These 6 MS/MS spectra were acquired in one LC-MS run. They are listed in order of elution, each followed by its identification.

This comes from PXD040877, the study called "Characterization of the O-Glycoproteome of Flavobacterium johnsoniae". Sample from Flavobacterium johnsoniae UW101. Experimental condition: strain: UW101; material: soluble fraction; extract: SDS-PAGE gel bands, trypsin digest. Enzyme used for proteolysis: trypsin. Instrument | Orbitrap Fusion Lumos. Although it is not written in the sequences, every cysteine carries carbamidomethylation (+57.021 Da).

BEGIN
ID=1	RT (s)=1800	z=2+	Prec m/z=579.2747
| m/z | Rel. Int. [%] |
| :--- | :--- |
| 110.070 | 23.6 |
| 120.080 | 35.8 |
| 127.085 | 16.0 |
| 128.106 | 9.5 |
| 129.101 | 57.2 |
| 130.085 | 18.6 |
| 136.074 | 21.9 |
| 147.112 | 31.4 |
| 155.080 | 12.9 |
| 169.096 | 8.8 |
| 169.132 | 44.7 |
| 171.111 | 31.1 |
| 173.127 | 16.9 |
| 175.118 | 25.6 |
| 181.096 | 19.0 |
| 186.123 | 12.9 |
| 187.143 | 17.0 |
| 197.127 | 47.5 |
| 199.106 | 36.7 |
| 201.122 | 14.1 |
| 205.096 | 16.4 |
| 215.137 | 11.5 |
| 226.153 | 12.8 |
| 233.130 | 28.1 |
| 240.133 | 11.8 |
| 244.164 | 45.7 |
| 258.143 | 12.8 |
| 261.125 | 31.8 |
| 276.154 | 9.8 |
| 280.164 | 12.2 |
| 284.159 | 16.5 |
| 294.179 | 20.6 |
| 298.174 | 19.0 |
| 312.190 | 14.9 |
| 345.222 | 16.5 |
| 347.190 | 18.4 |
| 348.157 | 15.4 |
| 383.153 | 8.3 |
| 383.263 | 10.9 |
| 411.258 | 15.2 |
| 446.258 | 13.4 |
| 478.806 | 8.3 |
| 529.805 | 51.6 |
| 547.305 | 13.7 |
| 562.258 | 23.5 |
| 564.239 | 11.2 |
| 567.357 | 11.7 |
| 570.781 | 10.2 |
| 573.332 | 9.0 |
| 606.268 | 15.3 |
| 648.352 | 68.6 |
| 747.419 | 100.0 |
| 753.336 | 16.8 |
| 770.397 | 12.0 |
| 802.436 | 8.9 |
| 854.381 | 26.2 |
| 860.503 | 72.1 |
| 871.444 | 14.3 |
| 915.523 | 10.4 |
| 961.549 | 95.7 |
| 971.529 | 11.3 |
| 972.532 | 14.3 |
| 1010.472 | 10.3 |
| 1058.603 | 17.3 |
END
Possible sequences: {"FGVTFSEQDK": "90%"}
Mods: none
Elemental formula: C52H76N12O18
Precursor error: -4.5 ppm
Matched intensity: 15%
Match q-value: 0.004
What each peak is: F immonium (120.080), y1-H2O (129.101), y1-NH3 (130.085), y1 (147.112), b2 (205.096), y5 (606.268), y6 (753.336), y7 (854.381), y9 (1010.472)
Apparently also in the isolation window: VPTIVTTVAEK/2 at m/z 579.34, with b2 (197.127), y2 (276.154), b3 (298.174), y3 (347.190), b4 (411.258), y4 (446.258), y5 (547.305), y6 (648.352), y7 (747.419), y8 (860.503), y9 (961.549), y10 (1058.603)

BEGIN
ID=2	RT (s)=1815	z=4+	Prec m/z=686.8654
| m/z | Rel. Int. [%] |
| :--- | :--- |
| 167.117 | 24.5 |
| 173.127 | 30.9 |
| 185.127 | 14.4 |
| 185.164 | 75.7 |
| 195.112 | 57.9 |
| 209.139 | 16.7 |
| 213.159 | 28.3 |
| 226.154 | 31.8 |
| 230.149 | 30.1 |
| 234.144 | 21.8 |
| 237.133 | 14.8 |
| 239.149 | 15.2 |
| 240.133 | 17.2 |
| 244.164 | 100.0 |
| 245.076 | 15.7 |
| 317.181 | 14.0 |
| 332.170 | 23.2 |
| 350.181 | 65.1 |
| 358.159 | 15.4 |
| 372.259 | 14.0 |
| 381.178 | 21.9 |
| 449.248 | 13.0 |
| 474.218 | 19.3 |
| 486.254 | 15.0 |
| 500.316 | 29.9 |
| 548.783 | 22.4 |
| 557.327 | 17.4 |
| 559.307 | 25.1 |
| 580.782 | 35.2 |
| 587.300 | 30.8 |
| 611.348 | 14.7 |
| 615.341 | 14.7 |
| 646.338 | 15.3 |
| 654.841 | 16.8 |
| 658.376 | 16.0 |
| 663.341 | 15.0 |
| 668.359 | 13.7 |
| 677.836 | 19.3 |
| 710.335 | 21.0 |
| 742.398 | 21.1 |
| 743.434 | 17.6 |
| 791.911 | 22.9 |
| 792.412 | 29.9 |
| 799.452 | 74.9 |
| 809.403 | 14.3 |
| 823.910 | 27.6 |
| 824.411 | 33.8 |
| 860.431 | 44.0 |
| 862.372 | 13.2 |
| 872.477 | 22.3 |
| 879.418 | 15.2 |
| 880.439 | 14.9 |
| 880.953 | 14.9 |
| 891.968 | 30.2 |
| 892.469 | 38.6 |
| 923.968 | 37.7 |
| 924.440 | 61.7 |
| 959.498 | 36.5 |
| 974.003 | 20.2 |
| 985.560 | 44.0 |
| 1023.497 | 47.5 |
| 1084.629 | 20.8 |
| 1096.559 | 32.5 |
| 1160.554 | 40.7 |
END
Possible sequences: {"VITKDEIVSLYM(+15.99)DHVLEKDQKPK": "99%"}
Mods: oxidation on M12
Elemental formula: C122H202N30O39S
Precursor error: -5.1 ppm
Matched intensity: 47%
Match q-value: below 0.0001
What each peak is: a2 (185.164), b2 (213.159), y2-H2O (226.154), y2 (244.164), internal-DEI (358.159), y3 (372.259), internal-TKDE (474.218), internal-KDEI (486.254), y4 (500.316), b5 (557.327), b15+++ (587.300), y10++ (611.348), y5 (615.341), b6-H2O (668.359), y6 (743.434), y13-CH4SO++ (791.911), y13-CH4SO++ M+1 (792.412), b7 (799.452), y13++ (823.910), y13++ M+1 (824.411), y7 (872.477), b15++ (880.439), y15-CH4SO++ (891.968), y15-CH4SO++ M+1 (892.469), y15++ (923.968), b9 (985.560), y9 (1084.629)

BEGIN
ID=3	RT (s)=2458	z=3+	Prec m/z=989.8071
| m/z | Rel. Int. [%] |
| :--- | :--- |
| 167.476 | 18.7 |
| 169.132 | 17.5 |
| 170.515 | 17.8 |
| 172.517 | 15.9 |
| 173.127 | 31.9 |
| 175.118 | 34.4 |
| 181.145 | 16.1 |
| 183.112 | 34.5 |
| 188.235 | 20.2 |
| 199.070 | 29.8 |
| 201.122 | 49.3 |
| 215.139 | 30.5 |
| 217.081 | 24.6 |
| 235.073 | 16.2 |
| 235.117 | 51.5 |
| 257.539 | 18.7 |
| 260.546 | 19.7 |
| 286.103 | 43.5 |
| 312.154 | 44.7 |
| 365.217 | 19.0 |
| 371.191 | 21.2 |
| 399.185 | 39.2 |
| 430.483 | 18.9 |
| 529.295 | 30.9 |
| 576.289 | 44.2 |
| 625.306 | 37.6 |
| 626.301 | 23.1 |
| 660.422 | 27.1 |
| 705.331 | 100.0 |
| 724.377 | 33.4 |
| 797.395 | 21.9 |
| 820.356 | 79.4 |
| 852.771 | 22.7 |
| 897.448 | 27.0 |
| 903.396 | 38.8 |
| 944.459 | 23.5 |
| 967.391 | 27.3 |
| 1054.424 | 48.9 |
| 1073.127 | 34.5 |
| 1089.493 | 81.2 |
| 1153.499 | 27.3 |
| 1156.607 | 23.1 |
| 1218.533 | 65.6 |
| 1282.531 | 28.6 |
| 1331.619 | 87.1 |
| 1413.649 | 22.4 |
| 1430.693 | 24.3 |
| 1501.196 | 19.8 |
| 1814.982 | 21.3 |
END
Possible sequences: {"LSESLFTAPHYNLVIEVSM(+15.99)DEAMQAR": "90%"}
Mods: oxidation on M19
Elemental formula: C129H203N33O43S2
Precursor error: -5.4 ppm
Matched intensity: 58%
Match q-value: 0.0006
What each peak is: a2 (173.127), y1 (175.118), b2-H2O (183.112), b2 (201.122), b3-H2O (312.154), b4-H2O (399.185), y5 (576.289), internal-PHYNL (625.306), y6 (705.331), internal-PHYNLV (724.377), y7 (820.356), y8-CH4SO (903.396), y8 (967.391), y9 (1054.424), y10-CH4SO (1089.493), y10 (1153.499), y11-CH4SO (1218.533), y11 (1282.531), y12-CH4SO (1331.619), y13-CH4SO (1430.693)

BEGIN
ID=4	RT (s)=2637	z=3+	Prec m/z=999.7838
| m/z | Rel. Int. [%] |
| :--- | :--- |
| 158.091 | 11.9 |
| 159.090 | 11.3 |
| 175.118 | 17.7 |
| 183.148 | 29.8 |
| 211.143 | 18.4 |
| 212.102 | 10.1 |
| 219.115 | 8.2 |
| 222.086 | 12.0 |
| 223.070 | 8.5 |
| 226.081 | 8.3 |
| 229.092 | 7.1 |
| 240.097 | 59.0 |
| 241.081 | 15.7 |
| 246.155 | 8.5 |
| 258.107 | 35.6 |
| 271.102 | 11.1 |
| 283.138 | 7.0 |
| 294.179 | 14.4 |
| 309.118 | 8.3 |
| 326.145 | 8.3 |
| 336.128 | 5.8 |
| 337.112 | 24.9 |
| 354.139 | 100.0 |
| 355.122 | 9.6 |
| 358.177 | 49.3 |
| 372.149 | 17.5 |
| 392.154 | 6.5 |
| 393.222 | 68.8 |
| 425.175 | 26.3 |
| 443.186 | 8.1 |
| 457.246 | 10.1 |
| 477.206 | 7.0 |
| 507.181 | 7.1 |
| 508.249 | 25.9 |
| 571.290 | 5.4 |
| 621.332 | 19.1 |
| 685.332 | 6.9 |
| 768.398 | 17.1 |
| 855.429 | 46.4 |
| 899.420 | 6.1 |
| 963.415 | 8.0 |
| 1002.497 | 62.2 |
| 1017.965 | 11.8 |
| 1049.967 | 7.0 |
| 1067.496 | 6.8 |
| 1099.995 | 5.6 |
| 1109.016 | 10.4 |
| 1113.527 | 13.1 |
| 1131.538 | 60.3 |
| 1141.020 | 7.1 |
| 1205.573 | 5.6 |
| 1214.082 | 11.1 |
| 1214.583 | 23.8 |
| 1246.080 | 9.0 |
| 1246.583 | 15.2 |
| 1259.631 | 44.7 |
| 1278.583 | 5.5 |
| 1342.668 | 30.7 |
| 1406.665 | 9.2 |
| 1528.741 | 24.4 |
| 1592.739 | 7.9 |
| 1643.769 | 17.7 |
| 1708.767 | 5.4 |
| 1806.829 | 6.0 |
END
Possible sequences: {"EQNAPIM(+15.99)VNNYDWM(+15.99)KEFSFIDFAR": "99%"}
Mods: oxidation on M7 and oxidation on M14
Elemental formula: C135H193N33O41S2
Precursor error: -5.9 ppm
Matched intensity: 80%
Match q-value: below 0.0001
What each peak is: y1-NH3 (158.091), W immonium (159.090), y1 (175.118), internal-PI-CO (183.148), internal-PI (211.143), internal-NN (229.092), b2-H2O (240.097), b2-NH3 (241.081), y2 (246.155), b2 (258.107), internal-NAP (283.138), b3-H2O (354.139), b3-NH3 (355.122), internal-PIM(+15.99) (358.177), b3 (372.149), internal-NNY (392.154), y3 (393.222), b4-H2O (425.175), b4 (443.186), internal-PIM(+15.99)V (457.246), internal-NNYD (507.181), y4 (508.249), internal-PIM(+15.99)VN (571.290), y5 (621.332), internal-PIM(+15.99)VNN (685.332), y6 (768.398), y7 (855.429), b8 (899.420), y8 (1002.497), y16-CH4SO++ (1017.965), y16++ (1049.967), y9-H2O (1113.527), y9 (1131.538), y10 (1259.631), y11-CH4SO (1342.668), y11 (1406.665), y12-CH4SO (1528.741), y12 (1592.739), y13-CH4SO (1643.769), y14-CH4SO (1806.829)

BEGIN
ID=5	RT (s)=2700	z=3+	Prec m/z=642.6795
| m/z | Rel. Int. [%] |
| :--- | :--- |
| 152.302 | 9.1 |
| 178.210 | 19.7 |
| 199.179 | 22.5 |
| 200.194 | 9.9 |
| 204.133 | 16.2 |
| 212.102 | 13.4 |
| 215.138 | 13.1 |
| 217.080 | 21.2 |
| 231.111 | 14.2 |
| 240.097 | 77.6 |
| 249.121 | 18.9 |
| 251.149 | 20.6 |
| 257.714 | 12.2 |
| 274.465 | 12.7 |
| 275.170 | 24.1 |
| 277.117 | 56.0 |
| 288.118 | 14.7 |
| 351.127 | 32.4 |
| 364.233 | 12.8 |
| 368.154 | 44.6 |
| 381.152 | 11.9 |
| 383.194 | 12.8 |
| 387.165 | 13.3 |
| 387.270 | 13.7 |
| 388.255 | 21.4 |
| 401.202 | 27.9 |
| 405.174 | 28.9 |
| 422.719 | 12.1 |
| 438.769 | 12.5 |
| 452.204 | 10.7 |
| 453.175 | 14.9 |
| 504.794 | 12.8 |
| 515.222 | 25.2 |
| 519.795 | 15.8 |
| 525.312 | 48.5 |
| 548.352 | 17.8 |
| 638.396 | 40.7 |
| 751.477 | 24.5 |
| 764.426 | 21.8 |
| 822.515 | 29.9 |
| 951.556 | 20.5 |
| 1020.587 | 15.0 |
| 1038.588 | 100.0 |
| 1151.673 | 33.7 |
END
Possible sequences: {"EQQFEILSEAIIHLAGK": "99%"}
Mods: none
Elemental formula: C87H140N22O27
Precursor error: -4.7 ppm
Matched intensity: 71%
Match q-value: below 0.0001
What each peak is: y2 (204.133), internal-SE (217.080), b2-H2O (240.097), internal-FE-CO (249.121), internal-IH (251.149), y3 (275.170), internal-FE (277.117), internal-SEA (288.118), internal-IIH (364.233), b3-H2O (368.154), internal-QFE-H2O (387.165), y4 (388.255), internal-LSEA (401.202), internal-QFE (405.174), b4-H2O (515.222), y10++ (519.795), y5 (525.312), y6 (638.396), y7 (751.477), y8 (822.515), y9 (951.556), y10-H2O (1020.587), y10 (1038.588), y11 (1151.673)

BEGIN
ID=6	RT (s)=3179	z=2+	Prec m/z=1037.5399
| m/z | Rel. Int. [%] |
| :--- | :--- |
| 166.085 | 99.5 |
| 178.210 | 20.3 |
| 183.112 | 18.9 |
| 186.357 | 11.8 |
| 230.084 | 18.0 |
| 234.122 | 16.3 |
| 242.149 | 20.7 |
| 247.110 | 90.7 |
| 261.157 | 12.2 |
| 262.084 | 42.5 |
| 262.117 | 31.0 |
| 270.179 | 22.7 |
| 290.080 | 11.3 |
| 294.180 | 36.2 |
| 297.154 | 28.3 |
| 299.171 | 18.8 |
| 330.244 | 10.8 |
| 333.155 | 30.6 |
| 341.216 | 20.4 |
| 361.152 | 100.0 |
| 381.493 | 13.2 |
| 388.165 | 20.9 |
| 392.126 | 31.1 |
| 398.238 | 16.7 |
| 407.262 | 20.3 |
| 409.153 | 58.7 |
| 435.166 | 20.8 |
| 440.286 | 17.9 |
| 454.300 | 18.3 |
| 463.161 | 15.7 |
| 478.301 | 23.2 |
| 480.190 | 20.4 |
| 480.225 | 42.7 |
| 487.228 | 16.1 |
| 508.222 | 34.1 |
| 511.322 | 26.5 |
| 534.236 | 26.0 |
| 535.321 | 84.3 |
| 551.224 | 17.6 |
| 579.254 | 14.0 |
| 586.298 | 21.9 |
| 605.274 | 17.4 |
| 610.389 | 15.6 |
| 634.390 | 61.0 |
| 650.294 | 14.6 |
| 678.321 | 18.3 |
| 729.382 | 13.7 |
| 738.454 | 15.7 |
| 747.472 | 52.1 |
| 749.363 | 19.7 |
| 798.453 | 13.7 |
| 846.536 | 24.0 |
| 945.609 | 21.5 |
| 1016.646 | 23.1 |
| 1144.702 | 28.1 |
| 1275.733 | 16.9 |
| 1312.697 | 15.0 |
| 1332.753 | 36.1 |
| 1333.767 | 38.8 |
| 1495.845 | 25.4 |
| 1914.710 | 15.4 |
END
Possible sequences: {"VM(+15.99)NFAYGMGAAVVIVGALFK": "99%"}
Mods: oxidation on M2
Elemental formula: C97H152N22O24S2
Precursor error: -6.7 ppm
Matched intensity: 65%
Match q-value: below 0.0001
What each peak is: b2-CH4SO (183.112), internal-NF-CO (234.122), internal-AAV (242.149), b2 (247.110), internal-LF (261.157), internal-M(+15.99)N (262.084), internal-NF (262.117), internal-AVV (270.179), y2 (294.180), b3-CH4SO (297.154), internal-GAAV (299.171), a3 (333.155), internal-AAVV (341.216), b3 (361.152), y3 (407.262), internal-M(+15.99)NF (409.153), y4 (478.301), internal-M(+15.99)NFA (480.190), a4 (480.225), b4 (508.222), y5 (535.321), b5 (579.254), y6 (634.390), b6-CH4SO (678.321), y7 (747.472), y8 (846.536), y9 (945.609), y10 (1016.646), y12 (1144.702), y13 (1275.733), y14 (1332.753), y14 M+1 (1333.767)